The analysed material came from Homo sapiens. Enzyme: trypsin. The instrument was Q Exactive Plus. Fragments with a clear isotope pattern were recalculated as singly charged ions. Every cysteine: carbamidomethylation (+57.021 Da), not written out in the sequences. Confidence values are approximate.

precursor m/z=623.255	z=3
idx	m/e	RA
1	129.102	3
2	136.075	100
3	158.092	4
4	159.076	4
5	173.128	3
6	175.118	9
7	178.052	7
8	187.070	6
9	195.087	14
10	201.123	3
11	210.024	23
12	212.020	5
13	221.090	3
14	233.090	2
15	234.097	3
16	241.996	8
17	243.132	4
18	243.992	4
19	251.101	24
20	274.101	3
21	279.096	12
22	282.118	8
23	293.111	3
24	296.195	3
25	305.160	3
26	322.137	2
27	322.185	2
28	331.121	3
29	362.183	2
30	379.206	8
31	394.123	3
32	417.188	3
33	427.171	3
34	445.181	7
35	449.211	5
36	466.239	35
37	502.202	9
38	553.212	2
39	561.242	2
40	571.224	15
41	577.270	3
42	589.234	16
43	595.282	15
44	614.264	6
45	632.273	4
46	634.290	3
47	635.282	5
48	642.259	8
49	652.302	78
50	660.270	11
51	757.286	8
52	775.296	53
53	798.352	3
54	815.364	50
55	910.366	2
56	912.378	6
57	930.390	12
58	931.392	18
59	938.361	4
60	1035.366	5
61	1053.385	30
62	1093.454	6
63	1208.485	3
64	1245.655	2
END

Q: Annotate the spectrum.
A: y1+ 175.12, y2+ 322.19, y3+ 379.21, y4+ 466.24, y5+ 595.28, y6+ 652.30, y7+ 815.36, y8+ 930.39, y9+ 1093.45, y10+ 1208.49, b2+ 195.09, b3+ 282.12, b4+ 445.18, b5+ 502.20, b6+ 589.23, b7+ 660.27, b8+ 775.30, b9+ 938.36, b10+ 1053.39, y1-NH3+ 158.09, y2-NH3+ 305.16, y3-NH3+ 362.18, y4-NH3+ 449.21, y5-H2O+ 577.27, y6-H2O+ 634.29, y6-NH3+ 635.28, y8-H2O+ 912.38, b4-H2O+ 427.17, b6-H2O+ 571.22, b7-H2O+ 642.26, b8-H2O+ 757.29, b10-H2O+ 1035.37, a4+ 417.19, a6+ 561.24, a7+ 632.27, a9+ 910.37, internal SA 159.08, internal AD 187.07, internal YG 221.09, internal SY-H2O 233.09, internal SY 251.10, internal SAD 274.10, internal DY 279.10, internal GSAD 331.12, internal DYD 394.12, imm(Y) 136.08

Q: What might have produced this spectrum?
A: HGSYGSADYDYGESGFR, probability 0.99

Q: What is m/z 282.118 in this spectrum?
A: m/z 282.118 represents b3+, namely the first 3 residues (HGS), charge 1+.